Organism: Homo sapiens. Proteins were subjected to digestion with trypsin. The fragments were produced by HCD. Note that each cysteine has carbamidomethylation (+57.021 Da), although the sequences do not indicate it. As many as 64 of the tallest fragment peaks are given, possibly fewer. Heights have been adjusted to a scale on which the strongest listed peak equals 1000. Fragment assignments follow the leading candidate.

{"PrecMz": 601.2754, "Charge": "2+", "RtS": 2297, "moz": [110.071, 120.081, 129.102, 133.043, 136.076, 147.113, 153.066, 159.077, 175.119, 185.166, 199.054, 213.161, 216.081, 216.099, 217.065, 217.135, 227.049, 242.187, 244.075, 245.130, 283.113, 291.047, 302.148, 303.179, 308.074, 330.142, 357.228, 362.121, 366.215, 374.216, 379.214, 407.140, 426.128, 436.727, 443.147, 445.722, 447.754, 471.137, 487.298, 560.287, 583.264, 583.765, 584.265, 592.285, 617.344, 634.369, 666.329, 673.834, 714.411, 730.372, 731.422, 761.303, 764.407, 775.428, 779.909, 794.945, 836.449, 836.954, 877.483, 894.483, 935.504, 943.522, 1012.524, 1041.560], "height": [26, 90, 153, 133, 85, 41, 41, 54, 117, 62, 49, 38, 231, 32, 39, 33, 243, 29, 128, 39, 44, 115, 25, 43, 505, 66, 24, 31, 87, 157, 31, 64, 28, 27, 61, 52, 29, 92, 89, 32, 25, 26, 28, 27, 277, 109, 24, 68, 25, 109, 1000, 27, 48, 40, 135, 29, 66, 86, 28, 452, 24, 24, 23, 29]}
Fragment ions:
y1: 175.12
y2: 303.18
y3: 374.22
y4: 487.30
y5: 634.37
y6: 731.42
y6^2: 366.22
y7: 894.48
b2: 308.07
b3: 471.14
y5-NH3: 617.34
b2-CH4SO: 244.08
b3-CH4SO: 407.14
a1: 133.04
a3: 443.15
int(PF-CO): 217.14
int(PF): 245.13
immonium F: 120.08
immonium Y: 136.08
Peptide candidates: {"CM[Oxidation]YPFIAQR": "99%"}
Modifications: oxidation on M2
Chemical formula: C53H80N14O14S2
Explained intensity: 59%
Cleavages seen: 7 of 8